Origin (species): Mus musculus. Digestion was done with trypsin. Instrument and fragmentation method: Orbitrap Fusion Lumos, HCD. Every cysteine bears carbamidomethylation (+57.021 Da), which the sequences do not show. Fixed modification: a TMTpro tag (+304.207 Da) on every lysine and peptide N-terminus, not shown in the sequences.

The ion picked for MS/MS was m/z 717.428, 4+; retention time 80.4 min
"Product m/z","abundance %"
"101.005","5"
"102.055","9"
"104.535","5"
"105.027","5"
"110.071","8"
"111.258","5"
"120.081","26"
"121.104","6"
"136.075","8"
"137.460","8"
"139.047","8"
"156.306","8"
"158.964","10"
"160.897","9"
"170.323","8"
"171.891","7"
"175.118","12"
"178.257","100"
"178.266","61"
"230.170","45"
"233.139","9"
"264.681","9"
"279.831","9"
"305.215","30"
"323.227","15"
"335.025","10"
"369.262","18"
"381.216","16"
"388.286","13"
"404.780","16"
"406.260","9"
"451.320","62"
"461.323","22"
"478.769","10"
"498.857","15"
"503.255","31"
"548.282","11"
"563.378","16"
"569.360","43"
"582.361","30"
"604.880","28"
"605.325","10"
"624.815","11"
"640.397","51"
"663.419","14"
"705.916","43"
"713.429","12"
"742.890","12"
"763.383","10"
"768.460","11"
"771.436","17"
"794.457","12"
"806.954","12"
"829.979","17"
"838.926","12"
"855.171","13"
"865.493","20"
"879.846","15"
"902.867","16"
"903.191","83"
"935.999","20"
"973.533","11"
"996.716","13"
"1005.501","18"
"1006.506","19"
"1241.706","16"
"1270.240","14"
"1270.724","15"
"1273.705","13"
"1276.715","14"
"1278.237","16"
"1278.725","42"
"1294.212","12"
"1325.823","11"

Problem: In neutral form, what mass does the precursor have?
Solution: 2865.683 Da [(m/z − 1.00728) × 4].

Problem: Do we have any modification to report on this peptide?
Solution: No modifications to list.

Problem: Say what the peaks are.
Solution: 451.320 = y(1) | 640.397 = b(7)++ | 569.360 = b(5)++ | 705.916 = b(8)++ | 305.215 = tag ion | 604.880 = b(6)++ | 461.323 = b(3)++ | 935.999 = b(12)++ | 865.493 = y(10)++ | 369.262 = b(1)++ | 829.979 = y(9)++ | 771.436 = b(9)++ | 404.780 = b(2)++ | 563.378 = y(4)++ | 498.857 = y(3)++ | 663.419 = y(6)++ | 996.716 = y(3) | 806.954 = b(10)++ | 794.457 = y(8)++ | 973.533 = y(12)++ | 1325.823 = y(6) | 102.055 = imm(E)

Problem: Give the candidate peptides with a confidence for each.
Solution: KAITDAAMMAEELKK
Posterior probability: 0.99

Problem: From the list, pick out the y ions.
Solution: y1, y3, y4, y6, y8, y9, y10 and y12.

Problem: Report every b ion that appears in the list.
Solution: b1, b2, b3, b5, b6, b7, b8, b9, b10 and b12.